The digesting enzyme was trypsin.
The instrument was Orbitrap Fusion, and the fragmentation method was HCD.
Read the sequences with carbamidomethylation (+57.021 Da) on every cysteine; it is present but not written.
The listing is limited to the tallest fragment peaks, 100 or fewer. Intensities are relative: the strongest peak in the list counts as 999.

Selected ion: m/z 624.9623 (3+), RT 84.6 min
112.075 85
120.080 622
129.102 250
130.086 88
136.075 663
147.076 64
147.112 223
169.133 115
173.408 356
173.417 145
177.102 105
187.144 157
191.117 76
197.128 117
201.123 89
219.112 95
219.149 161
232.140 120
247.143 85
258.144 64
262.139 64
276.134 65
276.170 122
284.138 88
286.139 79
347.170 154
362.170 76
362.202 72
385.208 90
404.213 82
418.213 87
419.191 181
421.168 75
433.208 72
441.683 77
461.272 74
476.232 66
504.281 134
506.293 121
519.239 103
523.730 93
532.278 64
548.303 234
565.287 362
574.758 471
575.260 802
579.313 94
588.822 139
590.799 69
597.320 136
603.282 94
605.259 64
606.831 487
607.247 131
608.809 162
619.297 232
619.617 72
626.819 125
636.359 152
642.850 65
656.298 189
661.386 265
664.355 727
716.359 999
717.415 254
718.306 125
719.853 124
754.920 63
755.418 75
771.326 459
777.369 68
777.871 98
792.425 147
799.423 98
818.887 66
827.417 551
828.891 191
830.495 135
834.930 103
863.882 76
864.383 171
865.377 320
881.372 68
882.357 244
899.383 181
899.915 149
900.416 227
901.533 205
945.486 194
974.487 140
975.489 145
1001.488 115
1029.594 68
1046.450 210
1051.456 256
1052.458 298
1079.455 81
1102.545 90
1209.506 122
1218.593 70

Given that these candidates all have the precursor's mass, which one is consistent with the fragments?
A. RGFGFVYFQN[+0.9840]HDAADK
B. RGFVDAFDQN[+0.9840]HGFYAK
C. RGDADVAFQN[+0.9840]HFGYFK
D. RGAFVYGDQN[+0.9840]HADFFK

A

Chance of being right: 99%
Fragment annotation: 120.080 -> immonium F | 129.102 -> y1-H2O | 130.086 -> y1-NH3 | 136.075 -> immonium Y | 147.112 -> y1 | 262.139 -> y2 | 404.213 -> y4 | 441.683 -> y8-NH3++ | 519.239 -> y5 | 523.730 -> y9++ | 565.287 -> b5 | 605.259 -> y10++ | 636.359 -> a6 | 656.298 -> y6 | 664.355 -> b6 | 771.326 -> y7 | 799.423 -> a7 | 827.417 -> b7 | 863.882 -> b15++ | 881.372 -> y8-H2O | 882.357 -> y8-NH3 | 899.383 -> y8 | 974.487 -> b8 | 975.489 -> b8 13C | 1046.450 -> y9 | 1102.545 -> b9 | 1209.506 -> y10